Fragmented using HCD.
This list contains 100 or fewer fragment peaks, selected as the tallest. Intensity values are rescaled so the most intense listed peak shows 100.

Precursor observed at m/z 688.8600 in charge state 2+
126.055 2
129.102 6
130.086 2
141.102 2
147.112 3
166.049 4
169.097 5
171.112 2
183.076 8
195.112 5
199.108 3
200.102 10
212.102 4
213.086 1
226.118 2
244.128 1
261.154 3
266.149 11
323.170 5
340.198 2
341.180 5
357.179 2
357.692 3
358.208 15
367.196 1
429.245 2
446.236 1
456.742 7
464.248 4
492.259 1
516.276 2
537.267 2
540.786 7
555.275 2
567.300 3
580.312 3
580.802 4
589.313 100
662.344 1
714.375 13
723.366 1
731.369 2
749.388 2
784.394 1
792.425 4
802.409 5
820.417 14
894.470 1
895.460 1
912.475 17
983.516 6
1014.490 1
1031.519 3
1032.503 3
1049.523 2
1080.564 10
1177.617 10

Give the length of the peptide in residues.
It contains 14 residues.

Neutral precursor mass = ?
Applying (m/z − 1.00728) × 2 yields 1375.705 Da.

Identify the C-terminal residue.
It is lysine (K).

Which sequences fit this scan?
AQPPAPTPTSAPNK
Chance of being right: 0.99
Competing matches: none in contention

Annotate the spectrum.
{"y1+": 147.112, "y2+": 261.154, "y3+": 358.208, "y4+": 429.245, "y5+": 516.276, "y7+": 714.375, "y7++": 357.692, "y9+": 912.475, "y9++": 456.742, "y10+": 983.516, "y10++": 492.259, "y11+": 1080.564, "y11++": 540.786, "y12+": 1177.617, "y12++": 589.313, "b2+": 200.102, "y1-H2O+": 129.102, "y1-NH3+": 130.086, "y2-NH3+": 244.128, "y3-H2O+": 340.198, "y3-NH3+": 341.180, "y9-H2O+": 894.470, "y12-H2O++": 580.312, "y12-NH3++": 580.802, "b2-NH3+": 183.076, "int(PA-CO)": 141.102, "int(PA)": 169.097, "int(PT-CO)": 171.112, "int(PP)": 195.112, "int(PT)": 199.108, "int(PN)": 212.102, "int(QP)": 226.118, "int(PPA)": 266.149, "int(QPP)": 323.170, "int(PTSA)": 357.179, "int(PAPT)": 367.196, "int(PPAPT)": 464.248, "int(PTPTSA)": 555.275}

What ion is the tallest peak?
The peak at m/z 589.313 is the ion y12++, which here means the last 12 residues (PPAPTPTSAPNK), charge 2+.

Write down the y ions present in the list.
y1, y2, y3, y4, y5, y7, y9, y10, y11 and y12.